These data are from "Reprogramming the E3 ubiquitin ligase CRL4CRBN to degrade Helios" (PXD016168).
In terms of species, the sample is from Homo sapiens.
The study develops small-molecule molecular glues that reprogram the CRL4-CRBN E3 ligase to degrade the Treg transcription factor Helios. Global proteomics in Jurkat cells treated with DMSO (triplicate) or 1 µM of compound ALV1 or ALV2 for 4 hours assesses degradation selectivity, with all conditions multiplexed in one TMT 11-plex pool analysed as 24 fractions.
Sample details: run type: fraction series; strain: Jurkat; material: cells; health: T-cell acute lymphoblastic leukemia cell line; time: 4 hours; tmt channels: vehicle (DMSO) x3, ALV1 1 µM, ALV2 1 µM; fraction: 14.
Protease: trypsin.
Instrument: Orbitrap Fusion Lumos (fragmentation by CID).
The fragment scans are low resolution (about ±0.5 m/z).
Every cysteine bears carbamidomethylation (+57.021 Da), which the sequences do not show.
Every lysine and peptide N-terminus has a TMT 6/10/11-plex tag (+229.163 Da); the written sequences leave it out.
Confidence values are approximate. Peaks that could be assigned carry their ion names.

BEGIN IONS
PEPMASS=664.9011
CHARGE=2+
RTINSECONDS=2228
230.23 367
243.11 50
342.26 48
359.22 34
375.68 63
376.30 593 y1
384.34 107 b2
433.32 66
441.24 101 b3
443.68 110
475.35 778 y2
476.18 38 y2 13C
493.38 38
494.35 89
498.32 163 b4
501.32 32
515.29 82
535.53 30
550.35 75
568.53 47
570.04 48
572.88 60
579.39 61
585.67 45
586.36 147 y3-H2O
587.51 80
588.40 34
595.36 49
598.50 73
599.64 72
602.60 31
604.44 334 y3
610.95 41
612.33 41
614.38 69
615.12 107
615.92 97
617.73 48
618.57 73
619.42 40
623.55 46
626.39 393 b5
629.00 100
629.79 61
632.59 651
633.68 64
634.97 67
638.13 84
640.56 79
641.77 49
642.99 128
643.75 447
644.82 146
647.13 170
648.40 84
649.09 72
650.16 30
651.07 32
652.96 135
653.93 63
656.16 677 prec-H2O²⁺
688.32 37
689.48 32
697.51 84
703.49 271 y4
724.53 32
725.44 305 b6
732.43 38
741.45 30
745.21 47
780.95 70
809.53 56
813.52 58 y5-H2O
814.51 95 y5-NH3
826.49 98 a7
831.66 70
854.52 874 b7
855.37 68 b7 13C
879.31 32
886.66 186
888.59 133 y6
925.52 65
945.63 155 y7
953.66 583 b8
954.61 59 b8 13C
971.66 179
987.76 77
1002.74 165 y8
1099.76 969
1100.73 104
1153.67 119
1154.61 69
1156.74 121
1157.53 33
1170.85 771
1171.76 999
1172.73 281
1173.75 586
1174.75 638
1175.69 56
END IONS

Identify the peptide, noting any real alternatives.
PGGGQVEVK
Confidence: 99%
Could also be: -

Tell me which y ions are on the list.
y1, y2, y3, y4, y6, y7 and y8.